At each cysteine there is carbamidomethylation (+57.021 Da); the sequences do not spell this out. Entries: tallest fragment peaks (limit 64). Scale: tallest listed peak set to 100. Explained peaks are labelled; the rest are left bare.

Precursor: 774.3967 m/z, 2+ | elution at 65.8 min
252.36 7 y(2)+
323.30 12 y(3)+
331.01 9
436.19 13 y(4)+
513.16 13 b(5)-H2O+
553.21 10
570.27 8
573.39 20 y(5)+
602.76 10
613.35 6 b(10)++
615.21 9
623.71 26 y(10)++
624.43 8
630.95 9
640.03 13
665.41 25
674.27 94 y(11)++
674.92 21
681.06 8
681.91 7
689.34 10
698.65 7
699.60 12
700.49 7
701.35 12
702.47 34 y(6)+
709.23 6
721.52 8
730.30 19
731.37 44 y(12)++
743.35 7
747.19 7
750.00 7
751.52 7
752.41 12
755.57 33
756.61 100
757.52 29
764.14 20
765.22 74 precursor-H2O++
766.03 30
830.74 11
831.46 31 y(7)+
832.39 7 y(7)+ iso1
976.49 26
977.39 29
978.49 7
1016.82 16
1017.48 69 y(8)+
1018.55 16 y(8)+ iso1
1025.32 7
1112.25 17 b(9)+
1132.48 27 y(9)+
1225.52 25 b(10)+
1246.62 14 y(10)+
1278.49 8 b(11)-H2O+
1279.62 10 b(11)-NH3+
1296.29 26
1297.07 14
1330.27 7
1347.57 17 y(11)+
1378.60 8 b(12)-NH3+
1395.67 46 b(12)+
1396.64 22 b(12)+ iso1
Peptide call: SLTNDWEEHLAVK[Label:13C(6)] (prob. 99%)
Molecular formula: C62[13C]6H104N18O23
Precursor error: +4.2 ppm
Bond coverage: 12 of 12
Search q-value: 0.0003
Protein's organism: Mus musculus
Measured neutral mass: 1546.779 Da

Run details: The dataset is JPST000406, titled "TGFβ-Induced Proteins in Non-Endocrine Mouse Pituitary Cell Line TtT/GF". The sample comes from Mus musculus. The enzyme used for digestion was trypsin. The mass spectrometer was LTQ Orbitrap. Fragments were measured at unit resolution, so match them within 0.5 m/z.